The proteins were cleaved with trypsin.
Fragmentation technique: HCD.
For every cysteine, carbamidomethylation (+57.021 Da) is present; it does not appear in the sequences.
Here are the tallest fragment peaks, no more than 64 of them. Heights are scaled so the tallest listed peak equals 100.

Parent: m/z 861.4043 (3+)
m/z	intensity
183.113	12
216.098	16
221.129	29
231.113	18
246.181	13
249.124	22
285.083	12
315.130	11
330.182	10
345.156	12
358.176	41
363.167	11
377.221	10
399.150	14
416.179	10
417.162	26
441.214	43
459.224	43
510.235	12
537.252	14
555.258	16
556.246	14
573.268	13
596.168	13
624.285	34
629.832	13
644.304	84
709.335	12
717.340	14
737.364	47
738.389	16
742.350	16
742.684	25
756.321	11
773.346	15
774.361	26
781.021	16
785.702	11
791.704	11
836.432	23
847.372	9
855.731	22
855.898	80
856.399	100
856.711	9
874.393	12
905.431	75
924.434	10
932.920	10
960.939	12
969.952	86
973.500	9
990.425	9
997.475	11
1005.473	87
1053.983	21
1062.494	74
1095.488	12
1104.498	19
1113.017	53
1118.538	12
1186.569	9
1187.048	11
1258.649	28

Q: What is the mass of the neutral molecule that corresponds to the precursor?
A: The calculation (m/z − 1.00728) × 3 returns 2581.191 Da.

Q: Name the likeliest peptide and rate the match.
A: (pyro)-QVFTNAEVYNCRGSHVLSCMVK 0.99

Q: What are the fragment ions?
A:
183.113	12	a2
216.098	16	internal TN
221.129	29	internal FT-CO
231.113	18	internal FT-H2O
246.181	13	y2
249.124	22	internal FT
285.083	12	unknown
315.130	11	internal NAE
330.182	10	a3
345.156	12	internal FTN-H2O
358.176	41	b3
363.167	11	internal FTN
377.221	10	y3
399.150	14	unknown
416.179	10	internal TNAE
417.162	26	unknown
441.214	43	b4-H2O
459.224	43	b4
510.235	12	unknown
537.252	14	y4
555.258	16	b5-H2O
556.246	14	unknown
573.268	13	b5
596.168	13	unknown
624.285	34	y5
629.832	13	unknown
644.304	84	b6
709.335	12	unknown
717.340	14	y12²⁺
737.364	47	y6
738.389	16	unknown
742.350	16	y19³⁺
742.684	25	y19³⁺ 13C
756.321	11	b7-NH3
773.346	15	b7
774.361	26	y13²⁺
781.021	16	unknown
785.702	11	unknown
791.704	11	unknown
836.432	23	y7
847.372	9	unknown
855.731	22	prec-NH3³⁺
855.898	80	y14²⁺
856.399	100	y14²⁺ 13C
856.711	9	unknown
874.393	12	unknown
905.431	75	y15²⁺
924.434	10	unknown
932.920	10	unknown
960.939	12	y16-H2O²⁺
969.952	86	y16²⁺
973.500	9	y8
990.425	9	unknown
997.475	11	unknown
1005.473	87	y17²⁺
1053.983	21	y18-NH3²⁺
1062.494	74	y18²⁺
1095.488	12	unknown
1104.498	19	y19-NH3²⁺
1113.017	53	y19²⁺
1118.538	12	unknown
1186.569	9	unknown
1187.048	11	unknown
1258.649	28	unknown